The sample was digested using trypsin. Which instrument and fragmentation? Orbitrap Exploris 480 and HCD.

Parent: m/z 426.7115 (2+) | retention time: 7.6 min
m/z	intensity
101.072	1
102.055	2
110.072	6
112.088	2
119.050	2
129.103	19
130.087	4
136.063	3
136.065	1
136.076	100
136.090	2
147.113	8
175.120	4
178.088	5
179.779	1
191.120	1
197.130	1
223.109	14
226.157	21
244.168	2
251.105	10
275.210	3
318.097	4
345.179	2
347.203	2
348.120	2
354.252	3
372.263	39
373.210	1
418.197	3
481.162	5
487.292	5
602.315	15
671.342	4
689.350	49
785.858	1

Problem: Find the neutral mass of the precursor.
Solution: 851.408 Da, obtained as 2 × (m/z − 1.00728).

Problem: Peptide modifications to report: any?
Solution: No.

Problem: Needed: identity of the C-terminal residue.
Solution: Lysine (K)

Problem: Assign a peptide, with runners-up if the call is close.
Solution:
  YSDDPKK [99%]

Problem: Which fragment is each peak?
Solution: 129.103 is y1-18 | 130.087 is y1-17 | 136.076 is immonium Y | 147.113 is y1 | 223.109 is a2 | 226.157 is internal PK | 251.105 is b2 | 275.210 is y2 | 318.097 is internal SDD | 345.179 is y6^2+ | 348.120 is b3-18 | 354.252 is y3-18 | 372.263 is y3 | 418.197 is p-17^2+ | 481.162 is b4 | 487.292 is y4 | 602.315 is y5 | 671.342 is y6-18 | 689.350 is y6

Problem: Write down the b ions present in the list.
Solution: b2 and b4.

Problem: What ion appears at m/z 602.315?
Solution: That peak, m/z 602.315, is y5: the last 5 residues (DDPKK), charge 1+.

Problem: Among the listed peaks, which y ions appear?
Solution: y1, y2, y3, y4, y5 and y6.